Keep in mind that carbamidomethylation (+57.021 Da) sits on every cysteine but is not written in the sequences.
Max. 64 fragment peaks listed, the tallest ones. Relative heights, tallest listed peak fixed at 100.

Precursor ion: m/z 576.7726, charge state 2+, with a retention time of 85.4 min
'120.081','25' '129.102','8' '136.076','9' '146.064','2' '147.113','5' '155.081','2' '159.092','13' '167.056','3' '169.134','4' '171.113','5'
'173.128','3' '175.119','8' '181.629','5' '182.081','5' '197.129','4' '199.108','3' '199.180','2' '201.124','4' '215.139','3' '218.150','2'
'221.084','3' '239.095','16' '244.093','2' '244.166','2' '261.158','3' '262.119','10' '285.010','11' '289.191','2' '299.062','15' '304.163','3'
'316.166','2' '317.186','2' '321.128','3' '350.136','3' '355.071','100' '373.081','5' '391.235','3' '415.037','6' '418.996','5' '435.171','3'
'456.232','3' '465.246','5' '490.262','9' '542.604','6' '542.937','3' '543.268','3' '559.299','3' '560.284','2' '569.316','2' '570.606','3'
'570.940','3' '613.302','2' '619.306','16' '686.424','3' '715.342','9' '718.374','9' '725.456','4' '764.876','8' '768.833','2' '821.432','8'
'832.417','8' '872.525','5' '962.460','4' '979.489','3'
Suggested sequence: [+42.0106]-MFNVESVER, probability 99%
Modifications: acetylation on the N-terminus
Molecular formula: C49H77N13O17S
Theoretical neutral mass: 1151.5281 Da
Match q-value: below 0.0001
Neutral mass: 1151.531 Da
Peak assignments: y1+ = 175.119 | y2+ = 304.163 | y4+ = 490.262 | y5+ = 619.306 | y6+ = 718.374 | y7+ = 832.417 | y8+ = 979.489 | b2+ = 321.128 | b3+ = 435.171 | y8-NH3+ = 962.460 | a1+ = 146.064 | imm(F) = 120.081

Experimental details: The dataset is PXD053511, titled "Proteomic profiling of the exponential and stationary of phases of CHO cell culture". Sample organism: Cricetulus griseus. Cells treated briefly with cycloheximide, pelleted, RIPA lysis with sonication, semi-automated SP3 tryptic digestion; nano-LC C18 (50 cm PepMap) 140 min gradient, Orbitrap Eclipse positive-mode DDA with HCD, Orbitrap MS2. Sample conditions: strain: CHO-K1GS (non-antibody producing); material: cell pellet; medium: CD FortiCHO with 4 mM L-glutamine; treatment: cycloheximide before harvest; dose: 100 µg/ml for 5 min; time: 96 h (exponential phase). The digesting enzyme was trypsin. Spectra were acquired by HCD fragmentation; the instrument was Orbitrap Eclipse.